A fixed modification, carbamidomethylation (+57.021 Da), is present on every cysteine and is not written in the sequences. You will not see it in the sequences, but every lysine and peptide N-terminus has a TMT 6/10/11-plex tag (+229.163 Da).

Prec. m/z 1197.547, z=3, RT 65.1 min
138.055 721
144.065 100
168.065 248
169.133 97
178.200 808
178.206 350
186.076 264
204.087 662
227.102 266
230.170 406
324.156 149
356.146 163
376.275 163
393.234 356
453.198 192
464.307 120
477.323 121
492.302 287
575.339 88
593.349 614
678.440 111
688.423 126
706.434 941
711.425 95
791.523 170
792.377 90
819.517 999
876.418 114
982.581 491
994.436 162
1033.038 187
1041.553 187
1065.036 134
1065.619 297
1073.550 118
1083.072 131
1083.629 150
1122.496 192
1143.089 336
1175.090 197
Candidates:
1. GYLTSFEM(+15.99)FNSTFK carrying about 1445 Da of N-glycan of unsettled composition: 90%
Observed mass: 3589.619 Da
Annotated peaks:
y1: 376.275
y4: 711.425
y11++: 792.377
oxonium HexNAc fragment: 138.055
oxonium HexNAc fragment: 144.065
oxonium HexNAc-2H2O: 168.065
oxonium HexNAc-H2O: 186.076
oxonium HexNAc: 204.087
Y0++: 1073.550
Y1++: 1175.090
whole tag: 230.170

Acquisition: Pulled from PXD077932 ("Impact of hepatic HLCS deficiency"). The sample was obtained from Mus musculus. Sample conditions: run type: fraction series; material: liver; genotype: Hlcs floxed; time: 24 h fasted; tmt mix: eGFP-injected control and iCre-injected Hlcs liver knockout; fraction: 10. Protease: trypsin. Peptides were fragmented with HCD and the spectra were recorded on Orbitrap Fusion Lumos.